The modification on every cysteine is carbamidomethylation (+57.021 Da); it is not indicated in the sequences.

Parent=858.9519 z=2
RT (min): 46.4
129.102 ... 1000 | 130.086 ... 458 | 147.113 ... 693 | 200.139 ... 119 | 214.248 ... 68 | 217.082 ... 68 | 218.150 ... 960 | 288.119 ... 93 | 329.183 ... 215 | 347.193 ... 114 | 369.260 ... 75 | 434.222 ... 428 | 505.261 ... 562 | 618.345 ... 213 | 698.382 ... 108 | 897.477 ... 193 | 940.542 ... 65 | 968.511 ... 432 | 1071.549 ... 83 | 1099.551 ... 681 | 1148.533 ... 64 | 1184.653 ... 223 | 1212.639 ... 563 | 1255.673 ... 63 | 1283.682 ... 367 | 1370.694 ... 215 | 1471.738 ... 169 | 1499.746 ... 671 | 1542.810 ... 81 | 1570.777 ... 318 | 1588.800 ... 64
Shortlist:
1. VLRAEEAQAMIASEAK 0.99
Formula: C72H125N21O25S; Mass error: +0.9 ppm; Share of listed intensity explained: 91%; Bonds covered: 10 of 15; Observed mass: 1715.889 Da; Order taken from the database: V1-R3, A4-E6, A7-Q8
Fragment ions: 129.10 is y1-H2O+ | 130.09 is y1-NH3+ | 147.11 is y1+ | 200.14 is y2-H2O+ | 217.08 is int SE | 218.15 is y2+ | 288.12 is int ASE | 329.18 is y3-H2O+ | 347.19 is y3+ | 369.26 is b3+ | 434.22 is y4+ | 505.26 is y5+ | 618.35 is y6+ | 698.38 is b6+ | 897.48 is b8+ | 968.51 is b9+ | 1099.55 is b10+ | 1212.64 is b11+ | 1255.67 is a12+ | 1283.68 is b12+ | 1370.69 is b13+ | 1499.75 is b14+ | 1570.78 is b15+

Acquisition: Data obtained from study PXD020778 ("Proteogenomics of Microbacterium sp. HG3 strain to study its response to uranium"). Sample source (organism): Microbacterium sp. Recorded for this sample: strain: HG3. The digestion used trypsin. Acquisition was done on Q Exactive HF.